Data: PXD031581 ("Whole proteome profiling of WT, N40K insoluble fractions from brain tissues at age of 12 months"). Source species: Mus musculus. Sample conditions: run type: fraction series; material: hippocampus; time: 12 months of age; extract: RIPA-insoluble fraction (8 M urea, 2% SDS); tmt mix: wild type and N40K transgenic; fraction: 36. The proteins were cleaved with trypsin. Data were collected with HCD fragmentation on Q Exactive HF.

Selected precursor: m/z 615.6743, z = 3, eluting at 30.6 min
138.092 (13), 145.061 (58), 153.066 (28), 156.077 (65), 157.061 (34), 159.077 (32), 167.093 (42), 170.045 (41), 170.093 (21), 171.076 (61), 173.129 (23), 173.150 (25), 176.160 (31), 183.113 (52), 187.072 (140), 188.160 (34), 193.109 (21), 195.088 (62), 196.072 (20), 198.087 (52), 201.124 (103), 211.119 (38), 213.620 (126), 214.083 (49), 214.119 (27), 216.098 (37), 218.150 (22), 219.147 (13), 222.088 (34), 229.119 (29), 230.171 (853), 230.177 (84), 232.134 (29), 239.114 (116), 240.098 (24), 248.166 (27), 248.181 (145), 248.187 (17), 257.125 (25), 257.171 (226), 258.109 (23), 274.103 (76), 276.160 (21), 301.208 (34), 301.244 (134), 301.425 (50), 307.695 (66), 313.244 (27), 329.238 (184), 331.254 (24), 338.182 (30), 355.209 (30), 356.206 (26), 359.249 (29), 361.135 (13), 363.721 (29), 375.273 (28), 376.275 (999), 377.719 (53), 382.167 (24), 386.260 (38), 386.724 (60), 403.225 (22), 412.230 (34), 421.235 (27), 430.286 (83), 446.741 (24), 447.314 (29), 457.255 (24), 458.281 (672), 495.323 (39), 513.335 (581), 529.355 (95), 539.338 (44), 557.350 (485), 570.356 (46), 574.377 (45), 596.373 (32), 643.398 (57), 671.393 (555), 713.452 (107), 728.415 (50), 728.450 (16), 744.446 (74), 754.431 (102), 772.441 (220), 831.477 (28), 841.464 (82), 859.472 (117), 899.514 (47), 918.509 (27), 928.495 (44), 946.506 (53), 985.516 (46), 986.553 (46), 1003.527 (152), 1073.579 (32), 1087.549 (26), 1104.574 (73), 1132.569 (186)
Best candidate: [TMT6plex]-VEVNTSSGEVTHK[TMT6plex] (very high)
Modified residues: a TMT 6/10/11-plex tag on the N-terminus and a TMT 6/10/11-plex tag on K13 | Theoretical neutral mass: 1844.0045 Da | Precursor error: -1.9 ppm | Protein match: PH-interacting protein (Phip, Q8VDD9) | Residues: 1645-1657 | Observed mass: 1844.001 Da
Assignments:
| m/z | ion |
|---|---|
| 145.061 | internal-SG |
| 159.077 | internal-GE-28 |
| 173.129 | internal-VT-28 |
| 183.113 | internal-VT-18 |
| 187.072 | internal-GE |
| 198.087 | internal-NT-18 |
| 201.124 | internal-VT |
| 211.119 | internal-TH-28 |
| 214.119 | internal-VN |
| 216.098 | internal-NT |
| 229.119 | internal-EV |
| 230.171 | cleaved tag |
| 239.114 | internal-TH |
| 257.171 | y2^2+ |
| 274.103 | internal-SGE |
| 301.244 | a1 |
| 307.695 | y3^2+ |
| 329.238 | b1 |
| 338.182 | internal-VTH |
| 359.249 | y1-17 |
| 361.135 | internal-SSGE |
| 376.275 | y1 |
| 430.286 | a2 |
| 458.281 | b2 |
| 495.323 | y2-18 |
| 513.335 | y2 |
| 529.355 | a3 |
| 539.338 | b3-18 |
| 557.350 | b3 |
| 596.373 | y3-18 |
| 643.398 | a4 |
| 671.393 | b4 |
| 713.452 | y4 |
| 744.446 | a5 |
| 754.431 | b5-18 |
| 772.441 | b5 |
| 831.477 | a6 |
| 841.464 | b6-18 |
| 859.472 | b6 |
| 899.514 | y6 |
| 918.509 | a7 |
| 928.495 | b7-18 |
| 946.506 | b7 |
| 985.516 | b8-18 |
| 986.553 | y7 |
| 1003.527 | b8 |
| 1073.579 | y8 |
| 1104.574 | a9 |
| 1132.569 | b9 |